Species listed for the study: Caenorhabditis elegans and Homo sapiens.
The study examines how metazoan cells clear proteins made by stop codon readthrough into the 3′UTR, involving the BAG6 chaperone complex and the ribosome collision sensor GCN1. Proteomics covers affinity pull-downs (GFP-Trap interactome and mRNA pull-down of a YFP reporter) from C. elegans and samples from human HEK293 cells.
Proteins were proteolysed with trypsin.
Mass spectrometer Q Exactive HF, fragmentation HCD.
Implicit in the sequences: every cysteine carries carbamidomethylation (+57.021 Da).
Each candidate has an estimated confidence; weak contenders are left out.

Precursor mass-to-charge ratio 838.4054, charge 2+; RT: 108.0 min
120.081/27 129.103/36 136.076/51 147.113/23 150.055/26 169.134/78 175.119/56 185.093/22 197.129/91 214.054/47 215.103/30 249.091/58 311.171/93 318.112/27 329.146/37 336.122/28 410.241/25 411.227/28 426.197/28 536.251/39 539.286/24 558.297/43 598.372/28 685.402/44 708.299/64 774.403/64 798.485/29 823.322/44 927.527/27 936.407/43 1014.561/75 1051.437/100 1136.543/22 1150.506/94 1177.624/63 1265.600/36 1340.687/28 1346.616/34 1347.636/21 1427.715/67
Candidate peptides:
- TM[+15.9949]SYYSELSGPGLVR (0.99)
Modifications: oxidation on M2
Elemental formula: C73H114N18O25S
Intensity explained: 34%
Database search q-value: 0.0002
Taxon: Caenorhabditis elegans
Precursor neutral mass: 1674.796 Da
What each peak is: 1014.561 -> y10+, 1427.715 -> y13+, 1177.624 -> y11+, 249.091 -> b2+, 175.119 -> y1+, 136.076 -> imm. Y, 685.402 -> y7+, 798.485 -> y8+, 1340.687 -> y12+, 336.122 -> b3+, 598.372 -> y6+, 318.112 -> b3-H2O+, 927.527 -> y9+, 185.093 -> b2-CH4SO+